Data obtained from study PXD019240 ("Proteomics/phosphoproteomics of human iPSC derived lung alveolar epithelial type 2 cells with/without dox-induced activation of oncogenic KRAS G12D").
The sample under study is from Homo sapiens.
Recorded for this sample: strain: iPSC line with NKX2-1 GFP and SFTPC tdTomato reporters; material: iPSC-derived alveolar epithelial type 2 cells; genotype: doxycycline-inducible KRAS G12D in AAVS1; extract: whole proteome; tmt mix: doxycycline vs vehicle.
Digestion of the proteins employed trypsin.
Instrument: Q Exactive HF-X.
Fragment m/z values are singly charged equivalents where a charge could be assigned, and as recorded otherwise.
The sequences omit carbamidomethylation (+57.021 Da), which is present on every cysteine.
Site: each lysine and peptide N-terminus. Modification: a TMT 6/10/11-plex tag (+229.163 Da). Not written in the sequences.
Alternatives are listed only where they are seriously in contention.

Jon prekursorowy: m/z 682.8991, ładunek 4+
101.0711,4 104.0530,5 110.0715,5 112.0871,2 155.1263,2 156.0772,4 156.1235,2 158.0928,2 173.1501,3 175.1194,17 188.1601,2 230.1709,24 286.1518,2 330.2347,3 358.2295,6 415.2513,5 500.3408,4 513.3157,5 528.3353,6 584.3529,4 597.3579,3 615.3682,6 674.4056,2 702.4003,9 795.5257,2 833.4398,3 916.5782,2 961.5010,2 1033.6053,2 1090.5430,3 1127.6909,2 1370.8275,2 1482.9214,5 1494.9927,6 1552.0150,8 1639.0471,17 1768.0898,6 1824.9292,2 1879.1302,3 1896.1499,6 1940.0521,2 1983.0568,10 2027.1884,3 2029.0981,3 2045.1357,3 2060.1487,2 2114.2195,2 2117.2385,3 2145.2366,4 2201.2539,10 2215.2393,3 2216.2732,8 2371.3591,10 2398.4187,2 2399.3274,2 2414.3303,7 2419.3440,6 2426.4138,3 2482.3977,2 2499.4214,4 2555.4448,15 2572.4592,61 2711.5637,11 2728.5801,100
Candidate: QGISSMQESGPKKVAPIQR, high
Chemical formula: C110[13C]12H209N30[15N]3O34S; Precursor error: -0.0 ppm; Share of listed intensity explained: 65%; Cleavages seen: 14 of 18; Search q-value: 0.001; Species: Homo sapiens; Precursor neutral mass: 2727.567 Da
Peak annotations: [(175.1194, "y1"), (513.3157, "y4"), (584.3529, "y5"), (1494.9927, "y9"), (1552.0150, "y10"), (1639.0471, "y11"), (1768.0898, "y12"), (1896.1499, "y13"), (2027.1884, "y14"), (2114.2195, "y15"), (2201.2539, "y16"), (2371.3591, "y18"), (358.2295, "b1"), (415.2513, "b2"), (528.3353, "b3"), (615.3682, "b4"), (702.4003, "b5"), (833.4398, "b6"), (961.5010, "b7"), (1090.5430, "b8"), (2145.2366, "b14"), (2216.2732, "b15"), (2426.4138, "b17"), (158.0928, "y1-17"), (286.1518, "y2-17"), (1879.1302, "y13-17"), (597.3579, "b4-18"), (330.2347, "a1"), (500.3408, "a3"), (674.4056, "a5"), (2117.2385, "a14"), (2398.4187, "a17"), (2728.5801, "precursor"), (101.0711, "imm Q"), (104.0530, "imm M"), (112.0871, "imm R-17"), (230.1709, "tag ion")]